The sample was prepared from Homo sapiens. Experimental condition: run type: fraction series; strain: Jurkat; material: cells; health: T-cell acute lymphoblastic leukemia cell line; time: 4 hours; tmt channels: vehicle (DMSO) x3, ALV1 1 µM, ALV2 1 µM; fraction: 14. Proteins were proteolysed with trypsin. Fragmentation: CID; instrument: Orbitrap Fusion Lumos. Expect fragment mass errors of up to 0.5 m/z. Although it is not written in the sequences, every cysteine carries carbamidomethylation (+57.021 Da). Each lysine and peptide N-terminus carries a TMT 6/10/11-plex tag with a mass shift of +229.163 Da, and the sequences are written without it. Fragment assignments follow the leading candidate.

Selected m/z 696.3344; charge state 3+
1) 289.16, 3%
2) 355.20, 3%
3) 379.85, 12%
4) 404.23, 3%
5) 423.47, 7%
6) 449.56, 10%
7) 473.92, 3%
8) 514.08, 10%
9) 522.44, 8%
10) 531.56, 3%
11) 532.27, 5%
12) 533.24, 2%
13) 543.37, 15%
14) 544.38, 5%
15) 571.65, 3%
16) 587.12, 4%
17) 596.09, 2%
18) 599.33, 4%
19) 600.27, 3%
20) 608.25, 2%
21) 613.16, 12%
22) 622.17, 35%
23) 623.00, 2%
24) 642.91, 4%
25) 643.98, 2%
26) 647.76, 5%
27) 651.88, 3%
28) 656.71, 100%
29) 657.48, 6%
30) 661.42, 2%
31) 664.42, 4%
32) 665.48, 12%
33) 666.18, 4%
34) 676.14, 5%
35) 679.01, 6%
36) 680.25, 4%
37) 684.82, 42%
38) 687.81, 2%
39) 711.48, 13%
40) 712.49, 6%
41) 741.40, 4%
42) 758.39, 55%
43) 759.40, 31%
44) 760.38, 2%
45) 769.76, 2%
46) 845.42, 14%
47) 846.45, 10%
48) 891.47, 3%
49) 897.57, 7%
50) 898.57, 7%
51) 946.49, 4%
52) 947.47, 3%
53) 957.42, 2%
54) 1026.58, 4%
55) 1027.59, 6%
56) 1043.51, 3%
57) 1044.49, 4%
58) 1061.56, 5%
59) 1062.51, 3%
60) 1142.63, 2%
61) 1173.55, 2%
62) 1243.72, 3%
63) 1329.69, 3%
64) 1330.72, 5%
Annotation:
- y2 +NR, 289.16
- y3 +D, 404.23
- y4 +Q, 532.27
- y5 +E, 661.42
- y6 +P, 758.39
- y6 2+, 379.85
- y7 +S, 845.42
- y8 +T, 946.49
- y8 2+, 473.92
- y9 +D, 1061.56
- b3 +ELA, 543.37
- b5 +PA, 711.48
- b6 +W, 897.57
- b6 2+, 449.56
- b7 +E, 1026.58
- b7 2+, 514.08
- b9 2+ +DT, 622.17
- b10 +S, 1329.69
- b10 2+, 665.48
- y6-NH3, 741.40
- y9-H2O, 1043.51
- y9-NH3, 1044.49
- b9-H2O 2+, 613.16
- b10-H2O 2+, 656.71
- y4 13C, 533.24
- b3 13C, 544.38
- b5 13C, 712.49
- y6 13C, 759.40
- y8 13C, 947.47
- y9 13C, 1062.51
Possible sequences:
#1 ELAPAWEDTSPEQDNR - secure
Modifications: only the fixed ones
Precursor error: +0.4 ppm
Protein: Microtubule-associated protein 1A (MAP1A, P78559)
Position in protein: 1666-1681
Neutral mass: 2085.981 Da
Residues whose order the peaks leave open: E1-A3, P4-A5, N15-R16